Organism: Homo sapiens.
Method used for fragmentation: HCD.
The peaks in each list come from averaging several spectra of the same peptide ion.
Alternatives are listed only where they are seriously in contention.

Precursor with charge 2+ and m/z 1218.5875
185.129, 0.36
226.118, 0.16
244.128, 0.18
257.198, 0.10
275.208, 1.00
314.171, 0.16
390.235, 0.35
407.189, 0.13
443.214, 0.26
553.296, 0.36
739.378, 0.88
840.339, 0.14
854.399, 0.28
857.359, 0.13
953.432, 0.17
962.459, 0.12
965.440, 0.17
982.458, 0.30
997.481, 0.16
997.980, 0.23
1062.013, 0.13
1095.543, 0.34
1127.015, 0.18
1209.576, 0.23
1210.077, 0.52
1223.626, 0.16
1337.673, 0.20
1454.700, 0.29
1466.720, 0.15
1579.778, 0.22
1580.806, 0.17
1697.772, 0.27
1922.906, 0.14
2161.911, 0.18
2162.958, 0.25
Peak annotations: 275.208 y2, 390.235 y3, 553.296 y4, 739.378 y5, 854.399 y6, 982.458 y7, 1095.543 y8, 1223.626 y9, 1337.673 y10, 1466.720 y11, 1579.778 y12, 1922.906 y15, 997.481 y16++, 1062.013 y17++, 185.129 b2, 314.171 b3, 443.214 b4, 857.359 b8, 1454.700 b13, 1697.772 b15, 2161.911 b18, 257.198 y2-H2O, 965.440 y7-NH3, 840.339 b8-NH3, 953.432 b9-NH3, 1209.576 parent-H2O++, 1210.077 parent-NH3++, 244.128 internal DK, 407.189 internal YDK, 997.980 y16++ iso1, 1580.806 y12 iso1
Putative peptide: ALEEANNDLENKIQDWYDKK
Confidence: secure
Molecular formula: C106H162N28O38 | Matched intensity: 92% | Cleavages seen: 15 of 19 | Organism: Homo sapiens | Residues whose order the peaks leave open: A1-L2, N6-D8